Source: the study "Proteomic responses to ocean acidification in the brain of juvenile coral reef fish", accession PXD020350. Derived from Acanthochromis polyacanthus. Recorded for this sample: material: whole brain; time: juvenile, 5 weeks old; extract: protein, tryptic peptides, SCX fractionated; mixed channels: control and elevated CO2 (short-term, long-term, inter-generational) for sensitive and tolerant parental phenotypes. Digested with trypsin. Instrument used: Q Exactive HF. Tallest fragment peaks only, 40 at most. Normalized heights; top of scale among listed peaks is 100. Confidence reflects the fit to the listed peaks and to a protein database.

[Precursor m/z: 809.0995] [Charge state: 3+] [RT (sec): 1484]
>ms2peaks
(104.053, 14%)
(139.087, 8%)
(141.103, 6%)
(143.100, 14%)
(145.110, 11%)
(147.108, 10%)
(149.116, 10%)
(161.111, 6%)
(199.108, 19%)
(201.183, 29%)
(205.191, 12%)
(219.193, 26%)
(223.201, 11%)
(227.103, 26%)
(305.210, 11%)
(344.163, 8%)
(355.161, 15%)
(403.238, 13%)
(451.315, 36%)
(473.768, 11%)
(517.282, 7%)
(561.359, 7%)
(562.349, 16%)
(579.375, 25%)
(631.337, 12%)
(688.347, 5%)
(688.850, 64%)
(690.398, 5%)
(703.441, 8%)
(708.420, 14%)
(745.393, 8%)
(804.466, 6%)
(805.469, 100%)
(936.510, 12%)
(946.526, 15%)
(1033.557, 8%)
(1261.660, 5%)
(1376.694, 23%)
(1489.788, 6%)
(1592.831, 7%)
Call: [iTRAQ8plex]-RLEAGDSIDDLMPEQK[iTRAQ8plex]
Match confidence: 99%
Modifications: an iTRAQ 8-plex tag on the N-terminus and an iTRAQ 8-plex tag on K16; Formula: C89[13C]14H173N27[15N]2O35S; Precursor error: -0.5 ppm; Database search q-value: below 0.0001; Taxon: Acanthochromis polyacanthus; Measured neutral mass: 2424.277 Da; Order not shown by the fragments: R1-E3, A4-D6, I8-D9
Peak identities:
104.05  M immonium
199.11  int. PE-CO
227.10  int. PE
305.21  cleaved tag
355.16  int. PEQ
403.24  y4 2+
451.32  y1
473.77  b6 2+
517.28  b7 2+
562.35  y2-NH3
579.38  y2
631.34  b9 2+
688.85  b10 2+
703.44  b3
708.42  y3
745.39  b11 2+
805.47  y4
936.51  y5
946.53  b6
1033.56  b7
1261.66  b9
1376.69  b10
1489.79  b11